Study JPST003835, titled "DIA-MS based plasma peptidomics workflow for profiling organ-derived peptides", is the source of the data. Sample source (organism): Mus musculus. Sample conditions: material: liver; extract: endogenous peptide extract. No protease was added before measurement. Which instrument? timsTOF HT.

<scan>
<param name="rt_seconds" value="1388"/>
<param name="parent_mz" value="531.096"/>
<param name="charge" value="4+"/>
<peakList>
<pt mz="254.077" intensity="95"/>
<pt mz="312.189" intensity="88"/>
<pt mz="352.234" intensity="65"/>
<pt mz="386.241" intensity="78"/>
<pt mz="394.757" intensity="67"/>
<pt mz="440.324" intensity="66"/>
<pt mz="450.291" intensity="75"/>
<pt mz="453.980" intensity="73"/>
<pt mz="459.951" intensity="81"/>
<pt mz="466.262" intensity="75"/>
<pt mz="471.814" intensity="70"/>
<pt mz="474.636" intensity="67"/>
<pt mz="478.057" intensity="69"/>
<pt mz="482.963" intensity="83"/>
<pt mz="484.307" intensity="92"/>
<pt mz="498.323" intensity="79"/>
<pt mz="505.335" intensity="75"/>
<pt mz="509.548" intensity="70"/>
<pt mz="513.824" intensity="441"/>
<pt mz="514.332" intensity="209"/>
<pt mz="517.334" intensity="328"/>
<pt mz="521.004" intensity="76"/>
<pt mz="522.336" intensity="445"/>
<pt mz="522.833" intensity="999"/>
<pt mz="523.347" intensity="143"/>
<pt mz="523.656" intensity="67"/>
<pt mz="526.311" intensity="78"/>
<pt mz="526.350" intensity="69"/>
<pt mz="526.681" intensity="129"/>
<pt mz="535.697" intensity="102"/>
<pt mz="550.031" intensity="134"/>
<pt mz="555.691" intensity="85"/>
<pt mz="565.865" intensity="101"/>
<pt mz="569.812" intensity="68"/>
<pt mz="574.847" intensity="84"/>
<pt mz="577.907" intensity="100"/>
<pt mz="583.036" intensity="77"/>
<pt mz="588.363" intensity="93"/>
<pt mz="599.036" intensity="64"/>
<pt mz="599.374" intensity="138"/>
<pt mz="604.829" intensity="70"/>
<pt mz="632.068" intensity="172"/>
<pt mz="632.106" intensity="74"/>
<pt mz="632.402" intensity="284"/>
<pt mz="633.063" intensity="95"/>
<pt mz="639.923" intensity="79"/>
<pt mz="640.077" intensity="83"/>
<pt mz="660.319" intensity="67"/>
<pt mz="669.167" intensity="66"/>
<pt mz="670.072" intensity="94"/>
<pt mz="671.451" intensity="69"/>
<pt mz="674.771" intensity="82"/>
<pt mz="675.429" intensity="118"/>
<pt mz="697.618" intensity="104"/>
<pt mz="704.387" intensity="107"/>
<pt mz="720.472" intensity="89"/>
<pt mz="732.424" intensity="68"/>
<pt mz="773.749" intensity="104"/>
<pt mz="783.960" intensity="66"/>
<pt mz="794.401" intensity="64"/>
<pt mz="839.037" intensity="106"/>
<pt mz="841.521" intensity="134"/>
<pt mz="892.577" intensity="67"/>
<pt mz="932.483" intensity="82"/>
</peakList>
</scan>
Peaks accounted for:
* 517.334 = y5
* 841.521 = y8 +NPL
* 599.036 = y16+++
* 632.068 = y17+++ +V
* 674.771 = y18+++ +K
* 440.324 = b4
* 632.402 = b11-NH3++
* 599.374 = y16+++ 13C
Candidates, best first:
* VKVIDKTLVRKNPLAVSKI (0.90)
Observed mass: 2120.355 Da
Order not fixed by the main ion series: D5-K11, N12-L14, A15-I19